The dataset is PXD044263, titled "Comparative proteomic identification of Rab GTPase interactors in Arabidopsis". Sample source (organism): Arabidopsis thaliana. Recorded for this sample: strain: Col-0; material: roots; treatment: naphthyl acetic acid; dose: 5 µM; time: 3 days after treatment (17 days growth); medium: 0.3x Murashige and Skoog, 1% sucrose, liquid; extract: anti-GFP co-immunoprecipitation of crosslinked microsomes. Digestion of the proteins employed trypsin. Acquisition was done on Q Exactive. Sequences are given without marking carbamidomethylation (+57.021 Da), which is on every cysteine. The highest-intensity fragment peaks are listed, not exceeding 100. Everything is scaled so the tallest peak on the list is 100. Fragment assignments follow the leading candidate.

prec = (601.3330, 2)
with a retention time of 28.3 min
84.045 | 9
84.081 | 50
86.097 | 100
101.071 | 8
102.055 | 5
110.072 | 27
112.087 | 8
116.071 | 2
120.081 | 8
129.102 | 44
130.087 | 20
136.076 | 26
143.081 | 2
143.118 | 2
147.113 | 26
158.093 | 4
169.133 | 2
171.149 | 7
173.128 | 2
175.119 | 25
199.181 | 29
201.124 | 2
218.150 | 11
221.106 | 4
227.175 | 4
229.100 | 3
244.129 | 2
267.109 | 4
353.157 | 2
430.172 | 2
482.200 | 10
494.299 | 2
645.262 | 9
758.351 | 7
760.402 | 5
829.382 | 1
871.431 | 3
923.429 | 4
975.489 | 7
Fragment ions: 147.113 = y1, 218.150 = y2, 494.299 = y4, 760.402 = y6, 975.489 = y8, 227.175 = b2, 871.431 = b7, 129.102 = y1-H2O, 130.087 = y1-NH3, 201.124 = y2-NH3, 199.181 = a2, 267.109 = HE internal, 353.157 = SQH internal, 430.172 = HEY internal, 482.200 = SQHE internal, 84.045 = imm. E-H2O, 84.081 = imm. K-NH3, 86.097 = imm. L/I, 101.071 = imm. Q, 102.055 = imm. E, 110.072 = imm. H, 136.076 = imm. Y
ID: IISQHEYIAK (almost certain, 99%)
Mass error: +1.0 ppm; Intensity explained: 81%; Backbone bonds with an ion: 6 of 9; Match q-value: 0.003; Neutral mass: 1200.651 Da; Stretches of unproven order: S3-Q4, H5-E6